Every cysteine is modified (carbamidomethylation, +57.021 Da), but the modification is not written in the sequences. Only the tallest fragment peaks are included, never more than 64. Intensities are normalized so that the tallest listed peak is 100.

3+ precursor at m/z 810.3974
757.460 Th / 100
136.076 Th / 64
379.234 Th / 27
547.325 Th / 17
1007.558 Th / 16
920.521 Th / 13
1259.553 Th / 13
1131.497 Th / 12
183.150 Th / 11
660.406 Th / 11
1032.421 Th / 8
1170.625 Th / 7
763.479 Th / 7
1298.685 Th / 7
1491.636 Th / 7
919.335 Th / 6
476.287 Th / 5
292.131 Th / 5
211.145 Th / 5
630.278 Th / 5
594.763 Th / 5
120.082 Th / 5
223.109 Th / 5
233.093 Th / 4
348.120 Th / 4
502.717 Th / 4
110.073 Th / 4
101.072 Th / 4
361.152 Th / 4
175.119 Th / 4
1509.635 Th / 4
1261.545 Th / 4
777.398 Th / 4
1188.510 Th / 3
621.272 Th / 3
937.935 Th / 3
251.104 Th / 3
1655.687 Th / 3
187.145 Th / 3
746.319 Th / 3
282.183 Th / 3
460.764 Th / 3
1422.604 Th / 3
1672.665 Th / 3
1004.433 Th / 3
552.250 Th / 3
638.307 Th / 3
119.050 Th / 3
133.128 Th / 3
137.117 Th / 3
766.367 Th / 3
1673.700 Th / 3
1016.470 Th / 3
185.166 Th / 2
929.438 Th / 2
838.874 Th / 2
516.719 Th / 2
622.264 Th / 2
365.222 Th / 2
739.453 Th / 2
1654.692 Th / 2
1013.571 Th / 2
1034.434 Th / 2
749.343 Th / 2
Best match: DSYQQCHIVGAYSYPIATLSR [0.99]
Chemical formula: C107H161N29O34S | Mass error: +9.1 ppm | Intensity explained: 85% | From protein: Centrosomal protein of 41 kDa (CEP41, Q9BYV8) | Residues: 182-202 | Taxon: Homo sapiens | Precursor neutral mass: 2428.170 Da | Residues whose order the peaks leave open: D1-H7, T18-S20
Fragment assignments: 175.119 y1; 476.287 y4; 547.325 y5; 660.406 y6; 757.460 y7; 379.234 y7++; 920.521 y8; 460.764 y8++; 1007.558 y9; 1170.625 y10; 1298.685 y12; 919.335 b7; 1032.421 b8; 516.719 b8++; 1131.497 b9; 1188.510 b10; 594.763 b10++; 1259.553 b11; 630.278 b11++; 1422.604 b12; 1509.635 b13; 739.453 y7-H2O; 348.120 b3-H2O; 621.272 b11-H2O++; 1491.636 b13-H2O; 746.319 b13-H2O++; 1654.692 b14-H2O; 1655.687 b14-NH3; 1004.433 a8; 183.150 int. PI-CO; 211.145 int. PI; 223.109 int. SY-CO; 233.093 int. SY-H2O; 251.104 int. SY; 282.183 int. PIA; 292.131 int. YQ; 101.072 Q immonium; 110.073 H immonium; 136.076 Y immonium

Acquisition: The sample under study is from Homo sapiens. Conditions of this sample: extract: whole proteome; method: triplex SILAC (light/medium/heavy), basic reversed-phase fractionation, Q Exactive; silac mix: light DMSO, medium lenalidomide 1 uM, heavy lenalidomide 10 uM; fraction: 15. For digestion, trypsin was used. The fragments were produced by HCD.